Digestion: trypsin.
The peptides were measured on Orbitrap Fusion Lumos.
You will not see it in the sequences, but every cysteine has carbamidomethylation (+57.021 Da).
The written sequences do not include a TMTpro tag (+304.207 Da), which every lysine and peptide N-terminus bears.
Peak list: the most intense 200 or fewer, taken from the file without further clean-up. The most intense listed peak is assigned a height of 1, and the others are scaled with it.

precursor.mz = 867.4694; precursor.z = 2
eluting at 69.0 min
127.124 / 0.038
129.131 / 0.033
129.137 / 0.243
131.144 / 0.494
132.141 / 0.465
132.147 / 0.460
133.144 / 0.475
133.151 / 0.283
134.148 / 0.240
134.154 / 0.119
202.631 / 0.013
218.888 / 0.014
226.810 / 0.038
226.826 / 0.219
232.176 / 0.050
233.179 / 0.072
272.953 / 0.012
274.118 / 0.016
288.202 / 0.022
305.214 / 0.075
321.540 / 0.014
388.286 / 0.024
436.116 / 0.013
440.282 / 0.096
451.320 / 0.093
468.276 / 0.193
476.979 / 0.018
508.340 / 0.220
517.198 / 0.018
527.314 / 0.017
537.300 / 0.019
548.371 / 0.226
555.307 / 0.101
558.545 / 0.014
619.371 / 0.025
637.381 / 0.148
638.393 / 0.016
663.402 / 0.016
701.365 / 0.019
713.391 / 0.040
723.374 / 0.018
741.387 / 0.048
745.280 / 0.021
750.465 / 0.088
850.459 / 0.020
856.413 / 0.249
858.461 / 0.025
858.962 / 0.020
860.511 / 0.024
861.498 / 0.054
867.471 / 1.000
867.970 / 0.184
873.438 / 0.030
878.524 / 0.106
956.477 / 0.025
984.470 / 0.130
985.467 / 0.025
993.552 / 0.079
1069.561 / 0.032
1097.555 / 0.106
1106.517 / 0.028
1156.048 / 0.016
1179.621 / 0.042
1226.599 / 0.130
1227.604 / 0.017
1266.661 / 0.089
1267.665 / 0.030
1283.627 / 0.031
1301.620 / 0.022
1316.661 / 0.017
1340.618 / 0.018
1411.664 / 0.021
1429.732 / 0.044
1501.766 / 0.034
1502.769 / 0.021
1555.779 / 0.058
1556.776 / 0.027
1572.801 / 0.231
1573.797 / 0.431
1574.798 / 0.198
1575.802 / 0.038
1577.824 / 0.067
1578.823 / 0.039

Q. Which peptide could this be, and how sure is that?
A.
  YSWDQLEGK	very strong

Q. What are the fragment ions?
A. 451.320 -> y1 +K, 508.340 -> y2 +G, 637.381 -> y3 +E, 750.465 -> y4 +L, 878.524 -> y5 +Q, 993.552 -> y6 +D, 1179.621 -> y7 +W, 1266.661 -> y8 +S, 468.276 -> b1 +Y, 555.307 -> b2 +S, 741.387 -> b3 +W, 856.413 -> b4 +D, 984.470 -> b5 +Q, 1097.555 -> b6 +L, 1226.599 -> b7 +E, 1283.627 -> b8 +G, 619.371 -> y3-H2O, 860.511 -> y5-H2O, 861.498 -> y5-NH3, 537.300 -> b2-H2O, 723.374 -> b3-H2O, 440.282 -> a1, 527.314 -> a2, 713.391 -> a3, 956.477 -> a5, 1069.561 -> a6, 858.461 -> precursor-H2O++, 867.471 -> precursor++, 274.118 -> int. SW, 305.214 -> intact tag, 127.124 -> reporter ion, 129.131 -> reporter ion, 129.137 -> reporter ion, 131.144 -> reporter ion, 132.141 -> reporter ion, 132.147 -> reporter ion, 133.144 -> reporter ion, 133.151 -> reporter ion, 134.148 -> reporter ion, 134.154 -> reporter ion, 858.962 -> precursor-H2O++ isotope, 867.970 -> precursor++ isotope, 985.467 -> b5 isotope, 1227.604 -> b7 isotope, 1267.665 -> y8 isotope

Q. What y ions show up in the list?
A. y1, y2, y3, y4, y5, y6, y7 and y8.

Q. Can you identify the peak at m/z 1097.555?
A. Ion b6 is the peak at m/z 1097.555: the first 6 residues (YSWDQL), charge 1+.

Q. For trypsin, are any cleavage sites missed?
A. Zero missed sites.